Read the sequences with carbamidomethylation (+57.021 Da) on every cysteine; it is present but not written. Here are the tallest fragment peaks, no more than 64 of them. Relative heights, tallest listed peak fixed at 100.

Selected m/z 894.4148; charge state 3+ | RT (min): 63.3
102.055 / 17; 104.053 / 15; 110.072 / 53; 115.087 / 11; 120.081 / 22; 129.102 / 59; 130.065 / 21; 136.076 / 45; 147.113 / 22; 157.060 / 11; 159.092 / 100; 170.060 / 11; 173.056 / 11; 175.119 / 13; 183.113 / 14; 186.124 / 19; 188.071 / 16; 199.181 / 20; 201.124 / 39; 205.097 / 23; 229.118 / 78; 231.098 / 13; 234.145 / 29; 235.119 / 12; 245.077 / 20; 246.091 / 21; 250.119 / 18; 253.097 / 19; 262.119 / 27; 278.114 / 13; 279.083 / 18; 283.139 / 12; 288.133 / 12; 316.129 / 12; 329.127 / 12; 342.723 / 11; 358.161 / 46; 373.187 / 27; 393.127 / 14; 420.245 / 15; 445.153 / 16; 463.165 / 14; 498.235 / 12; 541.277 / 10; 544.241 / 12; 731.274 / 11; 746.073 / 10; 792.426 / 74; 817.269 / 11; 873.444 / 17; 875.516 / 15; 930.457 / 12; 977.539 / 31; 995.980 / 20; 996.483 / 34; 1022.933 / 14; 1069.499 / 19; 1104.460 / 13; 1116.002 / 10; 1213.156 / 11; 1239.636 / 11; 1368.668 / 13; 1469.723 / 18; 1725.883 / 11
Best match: IDEWM(ox)MNYLTEFDGKPFQSVSK (90%); else IDEWMM(ox)NYLTEFDGKPFQSVSK (10%)
Too few site-determining ions to place the modification firmly.
Modified residues: oxidation on M5
Elemental formula: C121H177N27O38S2
Monoisotopic mass: 2680.2189 Da
Precursor error: +1.4 ppm
Share of listed intensity explained: 70%
Source protein: Chaperone protein HtpG (htpG, P0A6Z5)
Residues: 464-485
Protein's organism: Escherichia coli
Order not shown by the fragments: I1-D2, Y8-L9, F12-D13, G14-K15, P16-Q18, S19-V20
Fragment matches (best match):
ion	m/z
y1+ +K	147.113
y2+ +S	234.145
y4+ +SV	420.245
y7+ +PFQ	792.426
y9+ +GK	977.539
y11+ +FD	1239.636
y12+ +E	1368.668
y13+ +T	1469.723
y15++ +YL	873.444
y16++ +N	930.457
y17++ +M	995.980
y18++ +M(ox)	1069.499
b2+ +ID	229.118
b3+ +E	358.161
b4+ +W	544.241
y1-H2O+	129.102
a2+	201.124
DG internal	173.056
GK internal	186.124
TE internal	231.098
DE internal	245.077
MN internal	246.091
NY-CO internal	250.119
NY internal	278.114
M(ox)M internal	279.083
EW-CO internal	288.133
EW internal	316.129
PFQ internal	373.187
M(ox)MN internal	393.127
EWM(ox)-H2O internal	445.153
EWM(ox) internal	463.165
imm(E)	102.055
imm(M)	104.053
imm(F)	120.081
imm(Y)	136.076
imm(W)	159.092
y17++ M+1	996.483

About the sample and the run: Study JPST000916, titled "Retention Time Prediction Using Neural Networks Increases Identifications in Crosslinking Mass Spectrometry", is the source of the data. Species of origin: Escherichia coli. Experimental condition: strain: K-12 BW25113; material: cell lysate (soluble high molecular weight proteome); treatment: crosslinked with disuccinimidyl suberate; extract: SEC fractions pooled, SCX and hSAX fractionation; fraction: SCX 18, hSAX 10. Proteins were digested with trypsin. Recorded on Q Exactive.